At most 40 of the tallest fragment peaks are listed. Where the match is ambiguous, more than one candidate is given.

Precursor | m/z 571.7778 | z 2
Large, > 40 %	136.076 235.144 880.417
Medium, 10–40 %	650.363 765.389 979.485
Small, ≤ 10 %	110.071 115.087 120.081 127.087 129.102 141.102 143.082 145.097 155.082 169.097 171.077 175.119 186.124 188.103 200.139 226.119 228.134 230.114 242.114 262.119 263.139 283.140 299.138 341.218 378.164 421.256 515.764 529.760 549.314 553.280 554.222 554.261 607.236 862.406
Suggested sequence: YVDDTQFVR
Confidence: 99%
Other contenders: none found
Modified residues: none; Elemental formula: C51H75N13O17; Calculated mass: 1141.5404 Da; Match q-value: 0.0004
Ions assigned: 175.119 y1, 421.256 y3, 549.314 y4, 650.363 y5, 765.389 y6, 880.417 y7, 979.485 y8, 263.139 b2, 378.164 b3, 862.406 y7-H2O, 235.144 a2, 230.114 int(TQ), 120.081 imm F, 136.076 imm Y

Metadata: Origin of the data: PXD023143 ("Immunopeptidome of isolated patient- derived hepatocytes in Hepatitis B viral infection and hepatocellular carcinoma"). The sample was prepared from Homo sapiens. Recorded for this sample: extract: HLA-I bound peptides (immunoprecipitation). These peptides were analyzed without prior protease digestion. Instrument = Orbitrap Fusion Lumos; fragmentation = HCD.